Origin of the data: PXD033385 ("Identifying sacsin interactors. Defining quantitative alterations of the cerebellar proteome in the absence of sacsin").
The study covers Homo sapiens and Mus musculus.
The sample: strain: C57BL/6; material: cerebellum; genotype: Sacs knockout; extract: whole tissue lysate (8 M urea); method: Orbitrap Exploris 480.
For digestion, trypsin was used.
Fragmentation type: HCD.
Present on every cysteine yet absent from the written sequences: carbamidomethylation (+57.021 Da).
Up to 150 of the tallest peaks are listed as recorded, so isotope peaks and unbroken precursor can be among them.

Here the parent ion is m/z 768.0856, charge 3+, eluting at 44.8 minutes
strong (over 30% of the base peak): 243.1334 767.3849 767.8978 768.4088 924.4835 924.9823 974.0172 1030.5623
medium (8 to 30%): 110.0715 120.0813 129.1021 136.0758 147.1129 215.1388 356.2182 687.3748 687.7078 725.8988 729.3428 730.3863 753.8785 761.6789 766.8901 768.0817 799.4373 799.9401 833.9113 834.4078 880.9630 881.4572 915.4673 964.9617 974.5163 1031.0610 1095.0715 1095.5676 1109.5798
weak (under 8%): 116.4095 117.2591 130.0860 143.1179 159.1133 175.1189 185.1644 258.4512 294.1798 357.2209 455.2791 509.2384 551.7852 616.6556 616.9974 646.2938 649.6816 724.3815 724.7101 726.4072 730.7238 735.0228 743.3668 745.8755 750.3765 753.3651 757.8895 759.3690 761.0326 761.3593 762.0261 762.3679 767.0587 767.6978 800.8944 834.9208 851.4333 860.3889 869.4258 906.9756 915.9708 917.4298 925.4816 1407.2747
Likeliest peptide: LELVSYFGKRPPGVLHCTTK (confident)
Mods: only the fixed ones; Chemical formula: C105H168N28O28S; Monoisotopic mass: 2301.2304 Da; Error: +2.0 ppm; Protein: 2',3'-cyclic-nucleotide 3'-phosphodiesterase (Cnp, P16330); Location: 235-254; Neutral mass: 2301.235 Da; Stretches of unproven order: G8-R10, G13-V14, C17-T19
Annotated peaks:
110.0715 imm. H
120.0813 imm. F
129.1021 y1-H2O
130.0860 y1-NH3
136.0758 imm. Y
147.1129 y1
215.1388 a2
243.1334 b2
356.2182 b3
357.2209 b3 isotope
455.2791 b4
509.2384 y4
646.2938 y5
649.6816 y17 3+
687.3748 b6-H2O
725.8988 y13 2+
726.4072 y13 2+ isotope
730.3863 y19 3+
730.7238 y19 3+ isotope
759.3690 y6
768.0817 p 3+
799.4373 y14 2+
799.9401 y14 2+ isotope
880.9630 y15 2+
881.4572 y15 2+ isotope
915.4673 y8
924.4835 y16 2+
924.9823 y16 2+ isotope
925.4816 y16 2+ 2nd isotope
974.0172 y17 2+
974.5163 y17 2+ isotope
1030.5623 y18 2+
1031.0610 y18 2+ isotope
1095.0715 y19 2+
1095.5676 y19 2+ isotope
1109.5798 y10